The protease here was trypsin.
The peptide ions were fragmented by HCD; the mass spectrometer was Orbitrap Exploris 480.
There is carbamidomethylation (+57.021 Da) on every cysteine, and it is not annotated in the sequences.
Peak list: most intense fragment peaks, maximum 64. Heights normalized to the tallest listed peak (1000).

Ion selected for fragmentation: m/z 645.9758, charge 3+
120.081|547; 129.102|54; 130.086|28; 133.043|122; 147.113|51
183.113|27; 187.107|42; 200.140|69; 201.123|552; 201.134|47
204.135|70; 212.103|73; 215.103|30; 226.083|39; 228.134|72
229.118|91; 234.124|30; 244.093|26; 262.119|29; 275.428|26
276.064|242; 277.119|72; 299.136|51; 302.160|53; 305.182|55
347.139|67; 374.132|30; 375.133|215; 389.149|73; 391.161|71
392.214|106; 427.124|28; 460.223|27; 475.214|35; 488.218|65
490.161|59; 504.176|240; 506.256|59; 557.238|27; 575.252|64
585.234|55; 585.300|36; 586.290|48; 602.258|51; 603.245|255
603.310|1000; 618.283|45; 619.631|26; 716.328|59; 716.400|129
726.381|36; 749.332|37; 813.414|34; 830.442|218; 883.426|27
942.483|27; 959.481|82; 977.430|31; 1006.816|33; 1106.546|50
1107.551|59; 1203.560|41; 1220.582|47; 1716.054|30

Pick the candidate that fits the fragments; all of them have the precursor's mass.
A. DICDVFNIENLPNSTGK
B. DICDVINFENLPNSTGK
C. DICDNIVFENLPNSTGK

(B)

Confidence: confident, 99%
Labelled peaks:
F immonium 120.081
y1-H2O 129.102
y1-NH3 130.086
C(cam) immonium 133.043
y1 147.113
y2-NH3 187.107
int(IN-CO) 200.140
a2 201.123
y2 204.135
int(PN) 212.103
int(DV) 215.103
int(EN-H2O) 226.083
int(IN) 228.134
b2 229.118
int(NF-CO) 234.124
int(EN) 244.093
int(NF) 262.119
int(CD) 276.064
int(FE) 277.119
int(PNS) 299.136
y6^2 302.160
y3 305.182
int(CDV) 375.133
b3 389.149
int(NFE) 391.161
y4 392.214
int(ICDV) 488.218
b4 504.176
y5 506.256
a5 575.252
b5-H2O 585.234
y6-H2O 585.300
b5 603.245
y6 603.310
b6 716.328
y7 716.400
y8-NH3 813.414
y8 830.442
y9 959.481
y10 1106.546
y10 iso1 1107.551
y11-NH3 1203.560
y11 1220.582